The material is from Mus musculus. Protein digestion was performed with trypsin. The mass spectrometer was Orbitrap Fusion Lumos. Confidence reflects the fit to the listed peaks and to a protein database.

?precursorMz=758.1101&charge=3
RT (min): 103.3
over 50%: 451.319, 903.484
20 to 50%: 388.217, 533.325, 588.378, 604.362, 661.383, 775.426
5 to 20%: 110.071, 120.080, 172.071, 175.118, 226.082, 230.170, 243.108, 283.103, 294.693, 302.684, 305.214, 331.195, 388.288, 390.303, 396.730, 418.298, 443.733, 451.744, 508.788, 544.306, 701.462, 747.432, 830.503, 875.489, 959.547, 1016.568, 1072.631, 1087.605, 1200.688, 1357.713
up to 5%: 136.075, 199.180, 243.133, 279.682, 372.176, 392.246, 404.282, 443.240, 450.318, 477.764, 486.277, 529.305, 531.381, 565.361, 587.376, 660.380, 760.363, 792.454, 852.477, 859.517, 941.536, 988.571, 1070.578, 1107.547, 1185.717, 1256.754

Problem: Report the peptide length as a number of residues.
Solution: Residues: 15.

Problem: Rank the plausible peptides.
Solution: [+304.2071]-LDAGNQLALIEELHK[+304.2071], probability 0.99

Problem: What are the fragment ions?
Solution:
451.319 → y1
588.378 → y2
294.693 → y2(2+)
701.462 → y3
830.503 → y4
959.547 → y5
1072.631 → y6
1185.717 → y7
1256.754 → y8
418.298 → b1
533.325 → b2
604.362 → b3
661.383 → b4
775.426 → b5
903.484 → b6
1016.568 → b7
1087.605 → b8
1200.688 → b9
941.536 → y5-H2O
1070.578 → b8-NH3
390.303 → a1
747.432 → a5
875.489 → a6
988.571 → a7
172.071 → internal GN
243.108 → internal NQ
243.133 → internal IE
372.176 → internal IEE
110.071 → imm. H
305.214 → cleaved tag

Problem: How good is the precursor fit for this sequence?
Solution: The computed m/z is 758.1101; the error is therefore 0.0 ppm.